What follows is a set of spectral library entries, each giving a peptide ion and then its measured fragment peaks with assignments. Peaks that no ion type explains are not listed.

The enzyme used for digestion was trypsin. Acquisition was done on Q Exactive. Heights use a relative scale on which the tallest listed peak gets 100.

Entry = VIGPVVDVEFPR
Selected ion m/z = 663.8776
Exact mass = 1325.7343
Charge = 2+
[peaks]
1114.585 / 100 = y10+
1057.563 / 8 = y9+
960.513 / 14 = y8+
861.442 / 81 = y7+
762.375 / 81 = y6+
647.348 / 37 = y5+
548.281 / 11 = y4+
529.284 / 14 = y9++
419.238 / 9 = y3+
272.171 / 6 = y2+
254.149 / 29 = internal GPV
213.159 / 13 = b2+
197.127 / 8 = internal PV
185.164 / 65 = a2+
175.118 / 7 = y1+
169.133 / 13 = internal PV-CO
155.081 / 32 = internal GP
Conf.: 99%